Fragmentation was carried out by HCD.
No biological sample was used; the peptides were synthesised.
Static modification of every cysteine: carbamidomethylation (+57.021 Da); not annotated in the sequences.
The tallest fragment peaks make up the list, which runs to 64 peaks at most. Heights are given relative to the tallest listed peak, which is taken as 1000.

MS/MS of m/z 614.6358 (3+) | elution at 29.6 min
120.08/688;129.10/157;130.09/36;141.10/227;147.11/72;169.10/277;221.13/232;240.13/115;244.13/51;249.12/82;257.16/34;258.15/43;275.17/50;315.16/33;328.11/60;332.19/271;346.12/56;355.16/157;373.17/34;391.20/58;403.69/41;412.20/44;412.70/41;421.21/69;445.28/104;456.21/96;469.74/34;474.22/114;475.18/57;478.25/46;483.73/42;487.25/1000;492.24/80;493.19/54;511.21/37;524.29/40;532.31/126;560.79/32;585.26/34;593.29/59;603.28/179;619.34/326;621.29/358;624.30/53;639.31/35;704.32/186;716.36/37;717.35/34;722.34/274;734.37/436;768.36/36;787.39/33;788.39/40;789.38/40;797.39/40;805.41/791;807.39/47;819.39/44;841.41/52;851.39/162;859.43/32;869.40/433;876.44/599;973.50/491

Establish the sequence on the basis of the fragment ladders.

With m/z 614.6358 and charge 3+, the precursor has a neutral mass of 1840.886 Da.

Reading the y ions from the C-terminus, with water plus a proton (19.018) as the start:
y1 147.11: +128.09 = K
y2 275.17: +128.06 = Q
y3 332.19: +57.02 = G
y4 445.28: +113.09 = L/I
y5 532.31: +87.03 = S
y6 619.34: +87.03 = S
y7 734.37: +115.03 = D
y8 805.41: +71.04 = A
y9 876.44: +71.03 = A
y10 973.50: +97.06 = P
From: last y ion; to: whole peptide (MH+); difference: 868.39 = unidentified residues

Stepping through the b ions from the N-terminus, beginning from a proton (1.007):
b2 249.12: +248.11 = maybe F + T; order not shown
b4 492.24: +243.12 = maybe D + K, or G + W, or R + S; order not shown
b5 621.29: +129.05 = E
b6 722.34: +101.05 = T
b7 869.40: +147.06 = F

So far the sequence reads [248.11][243.12]ETFPAADSSLGQK, with masses in place of the unread parts. L = Leu or Ile.

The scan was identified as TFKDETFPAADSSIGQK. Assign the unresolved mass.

TF accounts for the 248.11 gap (calc. 248.116).
KD accounts for the 243.12 gap (calc. 243.122).
Whole peptide: calculated 1840.884 Da, measured 1840.886.

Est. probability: 0.99
Assigned peaks:
* 147.11 = y1+
* 275.17 = y2+
* 332.19 = y3+
* 445.28 = y4+
* 532.31 = y5+
* 619.34 = y6+
* 734.37 = y7+
* 805.41 = y8+
* 876.44 = y9+
* 973.50 = y10+
* 487.25 = y10++
* 560.79 = y11++
* 797.39 = y15++
* 249.12 = b2+
* 492.24 = b4+
* 621.29 = b5+
* 722.34 = b6+
* 869.40 = b7+
* 483.73 = b8++
* 129.10 = y1-H2O+
* 130.09 = y1-NH3+
* 257.16 = y2-H2O+
* 258.15 = y2-NH3+
* 315.16 = y3-NH3+
* 716.36 = y7-H2O+
* 787.39 = y8-H2O+
* 788.39 = y8-NH3+
* 478.25 = y10-H2O++
* 603.28 = b5-H2O+
* 704.32 = b6-H2O+
* 851.39 = b7-H2O+
* 221.13 = a2+
* 593.29 = a5+
* 841.41 = a7+
* 141.10 = int(PA-CO)
* 169.10 = int(PA)
* 240.13 = int(PAA)
* 244.13 = int(KD)
* 328.11 = int(DET-H2O)
* 346.12 = int(DET)
* 355.16 = int(PAAD)
* 373.17 = int(KDE)
* 391.20 = int(FKD)
* 474.22 = int(KDET)
* 120.08 = F immonium